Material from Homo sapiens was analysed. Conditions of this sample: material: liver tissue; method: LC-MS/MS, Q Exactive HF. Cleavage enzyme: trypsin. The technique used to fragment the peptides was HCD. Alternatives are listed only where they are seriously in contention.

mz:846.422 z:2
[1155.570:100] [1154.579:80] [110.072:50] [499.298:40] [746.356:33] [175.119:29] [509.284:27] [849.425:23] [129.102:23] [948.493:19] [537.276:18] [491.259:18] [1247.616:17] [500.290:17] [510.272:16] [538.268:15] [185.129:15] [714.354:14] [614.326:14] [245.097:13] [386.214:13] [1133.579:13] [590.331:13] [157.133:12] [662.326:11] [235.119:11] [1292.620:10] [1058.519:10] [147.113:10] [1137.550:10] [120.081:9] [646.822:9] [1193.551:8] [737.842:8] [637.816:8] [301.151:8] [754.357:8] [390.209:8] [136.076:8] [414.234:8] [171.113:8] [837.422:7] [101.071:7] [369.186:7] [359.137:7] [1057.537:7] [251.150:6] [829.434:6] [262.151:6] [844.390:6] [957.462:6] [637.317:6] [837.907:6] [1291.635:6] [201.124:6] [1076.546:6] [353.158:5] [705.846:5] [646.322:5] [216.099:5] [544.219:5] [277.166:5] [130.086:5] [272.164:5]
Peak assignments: 175.119 y1 +R, 386.214 y3 +PN, 499.298 y4 +L, 614.326 y5 +D, 844.390 y7 +N(deam)D, 957.462 y8 +L, 1058.519 y9 +T, 1155.570 y10 +P, 1292.620 y11 +H, 646.822 y11++, 754.357 y13++ +SQ, 185.129 b2 +AL, 272.164 b3 +S, 537.276 b5 +QH, 1193.551 b11, 369.186 y3-NH3, 1137.550 y10-H2O, 637.816 y11-H2O++, 157.133 a2, 509.284 a5, 837.422 p-H2O++, 837.907 p-NH3++, 201.124 internal LS, 216.099 internal SQ, 235.119 internal HP, 353.158 internal SQH, 101.071 Q immonium, 110.072 H immonium
Best match: ALSQHPTLN(deam)DDLPNR
Confidence: firm
Chemical formula: C71H114N22O26 | Theoretical neutral mass: 1690.8275 Da | Bonds covered: 11 of 14 | Organism: Homo sapiens | Order not fixed by the main ion series: A1-L2, N9-D10, P13-N14